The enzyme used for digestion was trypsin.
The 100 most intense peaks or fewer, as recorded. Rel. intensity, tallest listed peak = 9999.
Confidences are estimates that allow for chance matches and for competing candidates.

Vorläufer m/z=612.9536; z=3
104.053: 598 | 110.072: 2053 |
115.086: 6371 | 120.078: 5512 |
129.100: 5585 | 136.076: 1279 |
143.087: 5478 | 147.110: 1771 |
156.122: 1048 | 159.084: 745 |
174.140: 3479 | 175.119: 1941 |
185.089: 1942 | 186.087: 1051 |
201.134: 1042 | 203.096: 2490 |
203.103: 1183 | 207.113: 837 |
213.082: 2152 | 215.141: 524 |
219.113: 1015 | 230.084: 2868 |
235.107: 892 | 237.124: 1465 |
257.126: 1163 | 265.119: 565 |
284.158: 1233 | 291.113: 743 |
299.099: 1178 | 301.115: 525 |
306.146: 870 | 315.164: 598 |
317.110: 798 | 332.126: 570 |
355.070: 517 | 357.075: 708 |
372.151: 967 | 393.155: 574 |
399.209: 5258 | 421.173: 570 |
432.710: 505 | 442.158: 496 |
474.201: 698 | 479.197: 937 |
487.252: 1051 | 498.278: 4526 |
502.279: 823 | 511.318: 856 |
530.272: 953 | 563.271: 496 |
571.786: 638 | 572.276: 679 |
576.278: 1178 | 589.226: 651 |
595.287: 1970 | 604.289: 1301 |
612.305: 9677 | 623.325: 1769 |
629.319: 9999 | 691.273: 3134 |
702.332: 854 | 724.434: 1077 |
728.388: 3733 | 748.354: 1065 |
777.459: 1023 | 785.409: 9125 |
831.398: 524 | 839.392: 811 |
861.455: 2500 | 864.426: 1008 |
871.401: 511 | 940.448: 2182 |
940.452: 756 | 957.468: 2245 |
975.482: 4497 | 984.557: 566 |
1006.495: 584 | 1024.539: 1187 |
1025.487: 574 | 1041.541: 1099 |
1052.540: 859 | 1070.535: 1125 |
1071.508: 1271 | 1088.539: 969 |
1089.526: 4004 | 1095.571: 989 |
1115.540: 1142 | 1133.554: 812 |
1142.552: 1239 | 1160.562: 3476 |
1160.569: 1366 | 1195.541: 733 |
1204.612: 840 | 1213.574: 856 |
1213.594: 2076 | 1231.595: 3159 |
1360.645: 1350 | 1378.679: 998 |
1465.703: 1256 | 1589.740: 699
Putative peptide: AANDSFAANW[+3.9949]GVMVSHR
Estimated confidence: 90%
Modifications: oxidation to kynurenine on W10
Chemical formula: C78H117N25O25S
Monoisotopic mass: 1835.8373 Da
Error: +0.9 ppm
Intensity explained: 45%
Bonds covered: 13 of 16
What each peak is:
104.053,imm(M)
110.072,imm(H)
115.086,a2
175.119,y1
186.087,internal AN
207.113,internal SF-28
219.113,internal FA
235.107,internal SF
257.126,b3
299.099,internal NDS-18
301.115,internal AND
306.146,internal SFA
315.164,y5(2+)
317.110,internal NDS
372.151,b4
399.209,y3
421.173,internal DSFA
442.158,b5-17
498.278,y4
572.276,y10-17(2+)
589.226,b6-17
629.319,y5
728.388,y6
785.409,y7
957.468,y8-18
975.482,y8
1071.508,y9-18
1089.526,y9
1142.552,y10-18
1160.562,y10
1213.594,y11-18
1231.595,y11
1378.679,y12
1465.703,y13